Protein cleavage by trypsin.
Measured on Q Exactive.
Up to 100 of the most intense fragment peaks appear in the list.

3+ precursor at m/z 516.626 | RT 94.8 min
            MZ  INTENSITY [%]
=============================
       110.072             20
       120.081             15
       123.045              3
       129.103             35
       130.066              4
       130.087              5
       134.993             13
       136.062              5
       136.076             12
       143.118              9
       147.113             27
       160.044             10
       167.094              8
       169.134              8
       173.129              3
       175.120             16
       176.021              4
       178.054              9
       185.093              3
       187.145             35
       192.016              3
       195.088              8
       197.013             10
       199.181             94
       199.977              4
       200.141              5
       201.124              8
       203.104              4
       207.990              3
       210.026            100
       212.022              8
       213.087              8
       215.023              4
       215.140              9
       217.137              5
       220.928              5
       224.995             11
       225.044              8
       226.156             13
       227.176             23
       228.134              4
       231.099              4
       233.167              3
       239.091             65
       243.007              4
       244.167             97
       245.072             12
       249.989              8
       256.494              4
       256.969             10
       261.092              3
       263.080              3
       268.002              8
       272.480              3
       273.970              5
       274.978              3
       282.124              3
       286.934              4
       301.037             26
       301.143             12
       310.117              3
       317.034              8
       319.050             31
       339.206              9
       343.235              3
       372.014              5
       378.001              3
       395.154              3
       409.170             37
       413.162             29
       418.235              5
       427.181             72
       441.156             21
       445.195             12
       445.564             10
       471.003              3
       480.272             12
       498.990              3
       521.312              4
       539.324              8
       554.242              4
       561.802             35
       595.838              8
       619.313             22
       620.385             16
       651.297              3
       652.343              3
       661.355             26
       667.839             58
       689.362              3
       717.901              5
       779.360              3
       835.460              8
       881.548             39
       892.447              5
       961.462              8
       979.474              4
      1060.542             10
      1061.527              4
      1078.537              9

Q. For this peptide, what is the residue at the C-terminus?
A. Lysine (K)

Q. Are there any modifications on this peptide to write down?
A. Nope.

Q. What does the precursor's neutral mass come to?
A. Using (m/z − 1.00728) × 3, the mass is 1546.856 Da.

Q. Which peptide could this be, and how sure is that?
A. LIMDGHPIQLSVPK (0.98)

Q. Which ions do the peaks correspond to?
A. 110.072 [Imm-H], 129.103 [y1-H2O], 130.087 [y1-NH3], 147.113 [y1], 199.181 [a2], 226.156 [y2-H2O], 227.176 [b2], 244.167 [y2], 310.117 [DGH internal], 339.206 [PIQ internal], 343.235 [y3], 441.156 [MDGH internal], 539.324 [PIQLS internal], 595.838 [y11²⁺], 652.343 [y12-H2O²⁺], 661.355 [y12²⁺], 717.901 [y13²⁺], 881.548 [y8]

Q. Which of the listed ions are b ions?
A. b2.

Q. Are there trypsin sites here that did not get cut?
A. Count: 0.